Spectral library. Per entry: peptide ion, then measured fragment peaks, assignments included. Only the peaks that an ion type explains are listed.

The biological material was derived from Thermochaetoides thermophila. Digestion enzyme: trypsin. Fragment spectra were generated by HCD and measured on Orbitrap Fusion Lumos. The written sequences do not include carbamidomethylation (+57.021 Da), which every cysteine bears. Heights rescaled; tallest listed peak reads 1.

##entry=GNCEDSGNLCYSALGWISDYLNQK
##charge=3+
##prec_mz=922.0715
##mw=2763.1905
# m/z	INTENSITY	Ion
216.11	0.10	internal-GW-CO
243.11	0.06	internal-NQ
244.11	0.18	internal-GW
258.14	0.10	y2-NH3
275.17	0.08	y2
290.08	0.08	internal-CE
332.10	0.12	b3
357.19	0.10	internal-LGW
366.13	0.07	internal-SDY
372.19	0.17	y3-NH3
389.21	0.50	y3
405.11	0.08	internal-CED
461.14	0.07	b4
502.30	0.17	y4
576.17	0.06	b5
665.36	0.28	y5
780.39	0.15	y6
817.24	0.08	b8-NH3
834.27	0.11	b8
867.42	1.00	y7
930.33	0.13	b9-NH3
947.35	0.12	b9
980.50	0.55	y8
1090.35	0.06	b10-NH3
1166.58	0.25	y9
1223.60	0.57	y10
1336.69	0.16	y11
1494.75	0.06	y13
1598.62	0.08	b15
END
Confidence in the match: 99%